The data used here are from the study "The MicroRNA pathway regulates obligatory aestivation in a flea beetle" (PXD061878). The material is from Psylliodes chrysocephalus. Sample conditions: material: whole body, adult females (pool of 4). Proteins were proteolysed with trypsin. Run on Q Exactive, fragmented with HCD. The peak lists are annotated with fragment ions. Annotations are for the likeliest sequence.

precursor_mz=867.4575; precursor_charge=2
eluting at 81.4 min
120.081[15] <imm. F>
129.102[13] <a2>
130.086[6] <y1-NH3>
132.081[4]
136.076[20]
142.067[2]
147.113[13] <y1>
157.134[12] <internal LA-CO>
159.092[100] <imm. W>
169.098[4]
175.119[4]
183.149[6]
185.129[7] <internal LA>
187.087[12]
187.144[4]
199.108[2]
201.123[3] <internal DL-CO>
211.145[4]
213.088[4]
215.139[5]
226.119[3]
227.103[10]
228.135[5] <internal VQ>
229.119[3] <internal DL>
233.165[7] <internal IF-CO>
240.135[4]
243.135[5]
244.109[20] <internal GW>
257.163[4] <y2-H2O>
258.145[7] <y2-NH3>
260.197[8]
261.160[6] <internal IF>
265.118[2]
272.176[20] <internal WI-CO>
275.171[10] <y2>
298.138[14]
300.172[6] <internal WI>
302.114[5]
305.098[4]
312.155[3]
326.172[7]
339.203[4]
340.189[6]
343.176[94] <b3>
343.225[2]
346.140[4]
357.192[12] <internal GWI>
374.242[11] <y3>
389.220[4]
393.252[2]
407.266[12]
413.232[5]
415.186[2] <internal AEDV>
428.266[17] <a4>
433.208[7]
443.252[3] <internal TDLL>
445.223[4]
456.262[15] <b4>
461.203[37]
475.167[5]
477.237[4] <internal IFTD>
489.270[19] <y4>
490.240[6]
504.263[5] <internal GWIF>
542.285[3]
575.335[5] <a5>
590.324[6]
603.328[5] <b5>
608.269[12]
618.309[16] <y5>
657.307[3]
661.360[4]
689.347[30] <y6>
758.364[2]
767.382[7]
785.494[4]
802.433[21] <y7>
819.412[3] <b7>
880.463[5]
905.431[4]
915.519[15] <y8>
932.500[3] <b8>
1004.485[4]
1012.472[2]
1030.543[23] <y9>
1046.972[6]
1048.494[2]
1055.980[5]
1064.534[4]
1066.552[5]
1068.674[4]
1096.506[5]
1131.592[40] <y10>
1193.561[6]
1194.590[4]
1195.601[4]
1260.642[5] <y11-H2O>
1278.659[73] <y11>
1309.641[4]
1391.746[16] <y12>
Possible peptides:
  VGWIFTDLLAEDVQK, 99%
Mods: none
Calculated mass: 1732.9036 Da
Precursor error: -1.8 ppm
Explained intensity: 67%
Backbone bonds with an ion: 12 of 14
Order not fixed by the main ion series: V1-W3